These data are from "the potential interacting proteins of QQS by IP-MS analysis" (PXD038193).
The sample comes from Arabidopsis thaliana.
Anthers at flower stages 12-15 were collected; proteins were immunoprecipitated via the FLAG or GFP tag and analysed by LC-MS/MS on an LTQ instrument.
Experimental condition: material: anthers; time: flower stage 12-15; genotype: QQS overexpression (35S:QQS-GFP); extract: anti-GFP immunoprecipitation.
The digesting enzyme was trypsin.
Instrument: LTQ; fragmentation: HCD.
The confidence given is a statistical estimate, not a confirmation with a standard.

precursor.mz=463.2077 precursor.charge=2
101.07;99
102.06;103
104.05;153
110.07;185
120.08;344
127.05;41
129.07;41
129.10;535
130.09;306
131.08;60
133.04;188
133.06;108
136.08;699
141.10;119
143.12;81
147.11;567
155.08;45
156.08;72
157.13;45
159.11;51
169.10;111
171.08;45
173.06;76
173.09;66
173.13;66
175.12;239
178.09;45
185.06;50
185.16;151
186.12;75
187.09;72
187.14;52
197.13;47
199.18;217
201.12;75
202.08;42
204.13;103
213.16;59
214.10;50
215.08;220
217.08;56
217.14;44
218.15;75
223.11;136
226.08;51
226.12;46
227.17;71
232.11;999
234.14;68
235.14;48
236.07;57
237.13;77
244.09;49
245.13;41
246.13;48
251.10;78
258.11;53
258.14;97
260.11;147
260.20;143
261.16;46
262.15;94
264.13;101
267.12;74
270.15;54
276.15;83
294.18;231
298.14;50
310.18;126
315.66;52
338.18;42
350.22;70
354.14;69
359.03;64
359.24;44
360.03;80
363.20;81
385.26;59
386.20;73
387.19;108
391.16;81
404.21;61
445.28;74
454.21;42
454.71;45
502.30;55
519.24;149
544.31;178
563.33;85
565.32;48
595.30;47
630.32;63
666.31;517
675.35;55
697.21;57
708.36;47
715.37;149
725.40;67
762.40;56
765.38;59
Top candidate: C[Carbamidomethyl]VFDQEK
Assignment confidence: very strong, 99%
PTMs: carbamidomethylation on C1
Error: -0.3 ppm
Backbone bonds with an ion: 6 of 6
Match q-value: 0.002
Measured neutral mass: 924.401 Da
Peptide ends: one end was not made by the enzyme
Residues the ladder does not order: none
Assignments: 147.11 is y1 +K, 276.15 is y2 +E, 404.21 is y3 +Q, 519.24 is y4 +D, 666.31 is y5 +F, 765.38 is y6 +V, 260.11 is b2 +C[Carbamidomethyl]V, 129.10 is y1-H2O, 130.09 is y1-NH3, 258.14 is y2-H2O, 386.20 is y3-H2O, 387.19 is y3-NH3, 133.04 is a1, 232.11 is a2, 454.21 is precursor-H2O(2+), 391.16 is internal FDQ, 101.07 is imm(Q), 102.06 is imm(E), 120.08 is imm(F), 454.71 is precursor-H2O(2+) 13C